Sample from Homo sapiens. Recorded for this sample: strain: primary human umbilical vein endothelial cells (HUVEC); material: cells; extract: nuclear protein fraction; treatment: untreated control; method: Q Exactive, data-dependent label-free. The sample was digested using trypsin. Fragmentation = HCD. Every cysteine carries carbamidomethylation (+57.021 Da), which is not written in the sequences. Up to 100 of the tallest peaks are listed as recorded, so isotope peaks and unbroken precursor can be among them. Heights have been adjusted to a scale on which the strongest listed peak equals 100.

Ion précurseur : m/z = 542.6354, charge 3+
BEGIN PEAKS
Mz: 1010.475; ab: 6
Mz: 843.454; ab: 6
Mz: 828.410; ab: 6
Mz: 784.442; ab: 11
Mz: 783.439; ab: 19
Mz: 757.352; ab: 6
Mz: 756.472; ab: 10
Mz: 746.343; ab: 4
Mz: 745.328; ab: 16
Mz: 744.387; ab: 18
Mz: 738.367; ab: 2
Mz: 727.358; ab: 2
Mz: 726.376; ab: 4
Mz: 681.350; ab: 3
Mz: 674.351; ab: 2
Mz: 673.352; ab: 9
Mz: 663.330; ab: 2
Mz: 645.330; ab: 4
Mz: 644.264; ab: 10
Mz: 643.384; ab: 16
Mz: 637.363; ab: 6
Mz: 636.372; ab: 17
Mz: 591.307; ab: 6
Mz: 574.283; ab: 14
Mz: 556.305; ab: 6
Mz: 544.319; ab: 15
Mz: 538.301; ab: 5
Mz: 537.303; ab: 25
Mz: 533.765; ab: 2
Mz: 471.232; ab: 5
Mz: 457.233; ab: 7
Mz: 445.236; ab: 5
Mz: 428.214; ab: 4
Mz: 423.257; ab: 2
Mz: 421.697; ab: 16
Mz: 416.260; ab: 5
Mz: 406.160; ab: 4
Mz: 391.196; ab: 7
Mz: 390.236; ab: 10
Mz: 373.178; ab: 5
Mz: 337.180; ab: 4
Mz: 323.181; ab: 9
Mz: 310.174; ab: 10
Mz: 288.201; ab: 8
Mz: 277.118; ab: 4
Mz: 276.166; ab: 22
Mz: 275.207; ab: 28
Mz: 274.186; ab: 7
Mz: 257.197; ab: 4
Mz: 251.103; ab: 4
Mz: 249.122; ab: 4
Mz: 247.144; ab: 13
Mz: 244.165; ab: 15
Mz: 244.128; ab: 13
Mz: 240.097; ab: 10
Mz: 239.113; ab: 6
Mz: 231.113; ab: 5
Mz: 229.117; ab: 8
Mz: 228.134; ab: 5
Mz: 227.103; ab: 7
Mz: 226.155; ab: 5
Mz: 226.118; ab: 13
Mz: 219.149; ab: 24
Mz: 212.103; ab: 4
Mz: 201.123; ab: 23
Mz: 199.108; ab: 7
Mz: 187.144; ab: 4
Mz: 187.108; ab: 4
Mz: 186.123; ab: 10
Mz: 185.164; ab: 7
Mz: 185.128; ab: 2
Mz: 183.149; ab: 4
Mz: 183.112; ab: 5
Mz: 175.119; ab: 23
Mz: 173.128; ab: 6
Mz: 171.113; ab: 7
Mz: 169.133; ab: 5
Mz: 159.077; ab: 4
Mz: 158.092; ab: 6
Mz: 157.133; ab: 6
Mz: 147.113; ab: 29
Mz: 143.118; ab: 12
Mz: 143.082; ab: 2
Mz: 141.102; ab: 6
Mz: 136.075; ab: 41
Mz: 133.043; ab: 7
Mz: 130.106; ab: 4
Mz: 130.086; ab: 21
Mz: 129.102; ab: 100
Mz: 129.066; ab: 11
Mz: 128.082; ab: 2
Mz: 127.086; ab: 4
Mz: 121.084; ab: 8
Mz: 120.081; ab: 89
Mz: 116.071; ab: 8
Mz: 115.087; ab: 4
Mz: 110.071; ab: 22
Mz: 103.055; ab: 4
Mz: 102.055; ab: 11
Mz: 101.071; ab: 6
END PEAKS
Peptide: STKQEVAVFVFDKK
Estimated confidence: high, 99%
PTMs: none; Formula: C75H120N18O22; Monoisotopic mass: 1624.8825 Da; Precursor error: +1.2 ppm; Share of listed intensity explained: 45%; Protein: SCY1-like protein 2 (SCYL2, Q6P3W7); Residues: 56-69; Species: Homo sapiens; Precursor neutral mass: 1624.884 Da; Stretches of unproven order: S1-Q4
Peaks accounted for:
  101.071 Q immonium
  102.055 E immonium
  120.081 F immonium
  121.084 F immonium+i
  129.102 y1-H2O
  130.086 y1-NH3
  130.106 y1-H2O+i
  147.113 y1
  187.108 y3-NH3²⁺
  257.197 y2-H2O
  275.207 y2
  310.174 y5-NH3²⁺
  337.180 b6²⁺
  390.236 y3
  391.196 int. FDK
  428.214 b4-NH3
  445.236 b4
  537.303 y4
  538.301 y4+i
  574.283 b5
  636.372 y5
  673.352 b6
  674.351 b6+i
  726.376 b7-H2O
  727.358 b7-NH3
  744.387 b7
  783.439 y6
  784.442 y6+i
  843.454 b8